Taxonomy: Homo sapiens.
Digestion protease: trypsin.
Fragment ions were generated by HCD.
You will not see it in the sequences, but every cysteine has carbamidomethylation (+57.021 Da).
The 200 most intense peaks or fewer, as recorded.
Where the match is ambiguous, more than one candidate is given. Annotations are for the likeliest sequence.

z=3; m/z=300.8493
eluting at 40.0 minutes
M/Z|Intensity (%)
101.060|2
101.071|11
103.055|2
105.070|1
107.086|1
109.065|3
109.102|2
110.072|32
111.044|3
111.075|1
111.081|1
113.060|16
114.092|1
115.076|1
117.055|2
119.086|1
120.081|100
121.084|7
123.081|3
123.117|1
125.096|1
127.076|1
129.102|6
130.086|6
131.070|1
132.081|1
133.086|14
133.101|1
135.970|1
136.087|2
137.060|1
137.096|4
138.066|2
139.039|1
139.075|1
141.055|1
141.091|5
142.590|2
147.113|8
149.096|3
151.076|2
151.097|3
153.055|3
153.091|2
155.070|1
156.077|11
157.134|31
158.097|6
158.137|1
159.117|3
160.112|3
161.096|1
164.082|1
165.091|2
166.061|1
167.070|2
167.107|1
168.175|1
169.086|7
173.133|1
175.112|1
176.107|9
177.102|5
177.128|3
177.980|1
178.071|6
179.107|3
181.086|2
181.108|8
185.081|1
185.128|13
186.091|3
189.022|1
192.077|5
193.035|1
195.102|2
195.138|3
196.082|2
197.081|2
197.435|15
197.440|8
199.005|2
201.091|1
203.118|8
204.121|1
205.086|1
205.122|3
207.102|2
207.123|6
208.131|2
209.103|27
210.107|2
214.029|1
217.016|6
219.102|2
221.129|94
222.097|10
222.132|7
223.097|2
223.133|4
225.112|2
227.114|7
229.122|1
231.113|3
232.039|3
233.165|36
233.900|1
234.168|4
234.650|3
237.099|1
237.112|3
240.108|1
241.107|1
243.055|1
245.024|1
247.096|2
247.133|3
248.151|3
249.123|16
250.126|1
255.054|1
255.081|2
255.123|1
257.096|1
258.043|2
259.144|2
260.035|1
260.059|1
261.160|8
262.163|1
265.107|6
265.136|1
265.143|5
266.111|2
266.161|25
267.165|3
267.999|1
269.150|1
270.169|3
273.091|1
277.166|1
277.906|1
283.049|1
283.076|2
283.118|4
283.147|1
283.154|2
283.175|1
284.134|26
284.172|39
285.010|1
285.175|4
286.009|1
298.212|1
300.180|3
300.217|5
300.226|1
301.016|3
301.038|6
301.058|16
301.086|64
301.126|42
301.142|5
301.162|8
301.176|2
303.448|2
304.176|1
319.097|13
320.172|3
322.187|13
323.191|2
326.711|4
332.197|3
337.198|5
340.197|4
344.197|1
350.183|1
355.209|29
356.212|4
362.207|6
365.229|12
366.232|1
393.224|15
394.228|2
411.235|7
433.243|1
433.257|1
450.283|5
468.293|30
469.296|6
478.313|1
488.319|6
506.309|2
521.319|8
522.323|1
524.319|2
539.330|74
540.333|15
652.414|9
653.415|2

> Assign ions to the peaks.
110.072 (immonium H) | 111.075 (immonium H iso1) | 120.081 (immonium F) | 121.084 (immonium F iso1) | 129.102 (y(1)-H2O) | 130.086 (y(1)-NH3) | 142.590 (y(2)++) | 147.113 (y(1)) | 157.134 (internal LA-CO) | 158.137 (internal LA-CO iso1) | 181.108 (internal AH-CO) | 185.128 (internal LA) | 209.103 (internal AH) | 210.107 (internal AH iso1) | 221.129 (a(2)) | 222.132 (a(2) iso1) | 231.113 (b(2)-H2O) | 233.165 (internal FL-CO) | 234.168 (internal FL-CO iso1) | 234.650 (y(4)++) | 249.123 (b(2)) | 250.126 (b(2) iso1) | 261.160 (internal FL) | 262.163 (internal FL iso1) | 266.161 (y(2)-H2O) | 267.165 (y(7)+++) | 270.169 (y(5)++) | 284.172 (y(2)) | 285.175 (y(2) iso1) | 298.212 (internal LAL) | 322.187 (internal LAH) | 323.191 (internal LAH iso1) | 326.711 (y(6)++) | 332.197 (internal FLA) | 337.198 (y(3)-H2O) | 344.197 (b(3)-H2O) | 355.209 (y(3)) | 356.212 (y(3) iso1) | 362.207 (b(3)) | 393.224 (internal ALAH) | 394.228 (internal ALAH iso1) | 433.243 (b(4)) | 450.283 (y(4)-H2O) | 468.293 (y(4)) | 469.296 (y(4) iso1) | 539.330 (y(5)) | 540.333 (y(5) iso1) | 652.414 (y(6)) | 653.415 (y(6) iso1)

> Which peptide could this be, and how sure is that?
TFLALAHK
Chance of being right: 99%